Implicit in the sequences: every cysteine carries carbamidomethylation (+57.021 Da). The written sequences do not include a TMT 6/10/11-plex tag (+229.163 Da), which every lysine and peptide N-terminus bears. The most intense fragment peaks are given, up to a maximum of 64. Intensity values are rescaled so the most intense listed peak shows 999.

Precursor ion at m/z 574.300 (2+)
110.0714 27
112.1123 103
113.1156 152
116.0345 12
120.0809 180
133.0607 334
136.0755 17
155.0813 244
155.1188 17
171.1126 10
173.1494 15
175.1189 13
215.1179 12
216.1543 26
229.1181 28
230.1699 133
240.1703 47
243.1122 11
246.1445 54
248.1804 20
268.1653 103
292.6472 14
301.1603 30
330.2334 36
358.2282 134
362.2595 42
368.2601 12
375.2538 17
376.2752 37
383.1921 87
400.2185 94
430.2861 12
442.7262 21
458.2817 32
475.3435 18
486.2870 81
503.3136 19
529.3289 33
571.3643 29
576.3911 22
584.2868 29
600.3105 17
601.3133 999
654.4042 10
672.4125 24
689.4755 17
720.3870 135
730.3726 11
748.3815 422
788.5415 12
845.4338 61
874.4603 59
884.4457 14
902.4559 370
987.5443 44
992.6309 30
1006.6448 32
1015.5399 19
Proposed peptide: QQDFPGLN
Conf.: 0.99
Formula: C48[13C]4H79N12[15N]O16 | Theoretical neutral mass: 1146.5872 Da | Explained intensity: 80% | Bond coverage: 7 of 7 | Source protein: Putative tRNA (cytidine(34)-2'-O)-methyltransferase (trmL, A0A6B0C4L8) | Taxon: Staphylococcus aureus | Precursor neutral mass: 1146.585 Da | Residues whose order the peaks leave open: none
What each peak is:
y1-NH3 116.0345
immonium F 120.0809
y1 133.0607
int PG 155.0813
int GL 171.1126
y2-NH3 229.1181
cleaved tag 230.1699
y2 246.1445
int PGL 268.1653
a1 330.2334
b1 358.2282
y4-NH3 383.1921
y4 400.2185
b2 486.2870
b3-NH3 584.2868
b3 601.3133
a4 720.3870
b4-H2O 730.3726
b4 748.3815
b5 845.4338
a6 874.4603
b6-H2O 884.4457
b6 902.4559
a7 987.5443
b7 1015.5399

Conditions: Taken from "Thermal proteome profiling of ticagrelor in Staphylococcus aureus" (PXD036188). The sample comes from Staphylococcus aureus. Conditions of this sample: tmt mix: ticagrelor doses and temperatures (2D thermal proteome profiling). The proteins had been digested by trypsin. For these measurements the instrument was Q Exactive.